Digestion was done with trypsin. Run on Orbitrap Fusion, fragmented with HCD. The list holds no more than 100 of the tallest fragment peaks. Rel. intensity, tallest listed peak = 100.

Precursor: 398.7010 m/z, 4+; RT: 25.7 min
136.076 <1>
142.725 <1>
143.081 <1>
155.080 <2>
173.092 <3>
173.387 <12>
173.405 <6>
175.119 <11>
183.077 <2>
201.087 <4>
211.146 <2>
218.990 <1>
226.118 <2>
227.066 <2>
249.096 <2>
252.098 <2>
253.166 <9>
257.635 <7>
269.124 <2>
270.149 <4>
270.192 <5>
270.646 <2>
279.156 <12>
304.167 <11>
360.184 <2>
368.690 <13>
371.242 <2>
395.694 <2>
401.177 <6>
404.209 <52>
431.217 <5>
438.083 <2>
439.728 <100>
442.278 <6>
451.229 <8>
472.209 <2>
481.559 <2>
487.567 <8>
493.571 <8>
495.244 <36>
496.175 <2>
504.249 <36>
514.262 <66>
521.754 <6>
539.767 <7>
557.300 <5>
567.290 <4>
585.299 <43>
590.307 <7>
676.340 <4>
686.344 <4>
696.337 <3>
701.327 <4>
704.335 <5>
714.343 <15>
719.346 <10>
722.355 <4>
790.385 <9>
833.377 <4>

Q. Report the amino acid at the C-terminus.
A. Arginine, R.

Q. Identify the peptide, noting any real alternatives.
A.
* LREDAEAAERFER (prob. 99%)

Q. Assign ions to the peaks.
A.
175.119 y1
451.229 y3
226.118 y3 2+
368.690 y5 2+
404.209 y6 2+
439.728 y7 2+
504.249 y8 2+
539.767 y9 2+
360.184 y9 3+
493.571 y12 3+
270.192 b2
514.262 b4
257.635 b4 2+
585.299 b5
714.343 b6
590.307 y4-NH3
719.346 y5-NH3
790.385 y6-NH3
395.694 y6-NH3 2+
431.217 y7-NH3 2+
495.244 y8-H2O 2+
253.166 b2-NH3
567.290 b5-H2O
696.337 b6-H2O
371.242 a3
557.300 a5
686.344 a6
143.081 int(AA)
173.092 int(AE-CO)
183.077 int(AE-H2O)
201.087 int(AE)
401.177 int(RED)

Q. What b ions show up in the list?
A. b2, b4, b5 and b6.

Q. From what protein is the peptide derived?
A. Pyruvate dehydrogenase E1 component (aceE, A0A0D8FY29), residues 841 to 853.

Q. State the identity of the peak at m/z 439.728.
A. Ion y7 2+ is the peak at m/z 439.728: the last 7 residues (AAERFER), charge 2+.

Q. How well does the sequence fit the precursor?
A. -0.1 ppm, based on a calculated m/z of 398.7010.